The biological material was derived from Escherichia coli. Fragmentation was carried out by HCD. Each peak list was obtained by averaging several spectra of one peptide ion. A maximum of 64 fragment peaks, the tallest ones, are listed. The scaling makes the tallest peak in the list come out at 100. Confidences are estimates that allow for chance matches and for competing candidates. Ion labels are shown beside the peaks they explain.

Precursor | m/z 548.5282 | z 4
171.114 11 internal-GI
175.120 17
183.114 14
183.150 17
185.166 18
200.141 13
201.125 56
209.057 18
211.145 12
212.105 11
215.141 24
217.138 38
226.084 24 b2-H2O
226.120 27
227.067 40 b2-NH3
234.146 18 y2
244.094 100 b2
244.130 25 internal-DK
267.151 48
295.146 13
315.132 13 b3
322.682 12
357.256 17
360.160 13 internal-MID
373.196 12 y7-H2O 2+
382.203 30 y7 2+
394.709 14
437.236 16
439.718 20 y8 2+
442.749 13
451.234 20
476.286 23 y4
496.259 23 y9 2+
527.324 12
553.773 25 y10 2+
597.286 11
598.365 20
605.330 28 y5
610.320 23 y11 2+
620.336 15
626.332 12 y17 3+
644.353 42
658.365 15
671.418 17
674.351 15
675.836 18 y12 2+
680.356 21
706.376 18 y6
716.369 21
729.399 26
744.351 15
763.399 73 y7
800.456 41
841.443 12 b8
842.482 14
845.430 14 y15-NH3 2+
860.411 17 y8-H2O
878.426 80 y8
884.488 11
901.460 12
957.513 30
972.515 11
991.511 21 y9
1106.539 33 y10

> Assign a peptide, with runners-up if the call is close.
#1 DQAGIDKIMIDLDGTENKSK: 99%

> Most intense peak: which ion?
For m/z 244.094, the assignment is b2: the first 2 residues (DQ), charge 1+.

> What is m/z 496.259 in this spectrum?
The peak at m/z 496.259 is assigned to y9 2+, which represents the last 9 residues (LDGTENKSK), charge 2+.

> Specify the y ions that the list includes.
y2, y4, y5, y6, y7, y8, y9, y10, y11, y12 and y17.

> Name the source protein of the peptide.
Enolase (eno, P0A6P9), residues 86 to 105.